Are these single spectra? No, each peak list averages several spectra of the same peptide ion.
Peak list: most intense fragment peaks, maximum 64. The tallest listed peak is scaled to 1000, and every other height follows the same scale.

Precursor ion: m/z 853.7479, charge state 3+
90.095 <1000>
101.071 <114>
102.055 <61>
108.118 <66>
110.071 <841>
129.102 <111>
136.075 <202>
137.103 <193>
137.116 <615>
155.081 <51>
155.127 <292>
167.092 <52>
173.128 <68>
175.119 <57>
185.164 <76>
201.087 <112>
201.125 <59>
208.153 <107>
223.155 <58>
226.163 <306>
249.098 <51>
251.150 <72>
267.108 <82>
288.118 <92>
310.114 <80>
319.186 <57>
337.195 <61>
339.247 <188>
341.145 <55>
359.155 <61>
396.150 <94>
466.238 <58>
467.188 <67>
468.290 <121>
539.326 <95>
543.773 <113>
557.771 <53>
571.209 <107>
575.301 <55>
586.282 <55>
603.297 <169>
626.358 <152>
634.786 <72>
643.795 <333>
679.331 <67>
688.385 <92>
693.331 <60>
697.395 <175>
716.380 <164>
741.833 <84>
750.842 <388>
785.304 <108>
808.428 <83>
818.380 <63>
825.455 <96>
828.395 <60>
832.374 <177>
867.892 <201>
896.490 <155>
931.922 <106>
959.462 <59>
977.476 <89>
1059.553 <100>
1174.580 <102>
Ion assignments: 101.071 = immonium Q, 102.055 = immonium E, 110.071 = immonium H, 136.075 = immonium Y, 137.116 = y1-H2O, 155.127 = y1, 173.128 = internal-IS-CO, 201.087 = internal-AE, 201.125 = internal-IS, 208.153 = b2, 223.155 = internal-HI-CO, 226.163 = y2, 249.098 = internal-EH-H2O, 251.150 = internal-HI, 267.108 = internal-EH, 288.118 = internal-SAE, 310.114 = internal-HGD, 319.186 = b3-H2O, 337.195 = b3, 339.247 = y3, 359.155 = internal-ASAE, 396.150 = internal-EEH, 466.238 = b4, 467.188 = internal-AEEH, 468.290 = y4, 539.326 = y5, 557.771 = b10^2, 575.301 = a5, 586.282 = b11^2, 603.297 = b5, 626.358 = y6, 634.786 = b12-H2O^2, 643.795 = b12^2, 688.385 = a6, 693.331 = b13^2, 697.395 = y7, 716.380 = b6, 741.833 = b14-H2O^2, 750.842 = b14^2, 808.428 = y8-NH3, 825.455 = y8, 832.374 = b15^2, 867.892 = b16^2, 896.490 = y9, 931.922 = b17^2, 959.462 = b9-H2O, 977.476 = b9, 1059.553 = y10, 1174.580 = y11
First choice: K(+8.01)AEEHISSSHGDVDYAQASAELAK(+8.01)
Certainty: 99%
Theoretical neutral mass: 2558.2220 Da; Backbone bonds with an ion: 20 of 23; Protein match: ATP synthase epsilon chain (atpC, P0A6E6); Protein positions: 101-124; Organism: Escherichia coli

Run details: organism=Escherichia coli. The fragments were produced by HCD.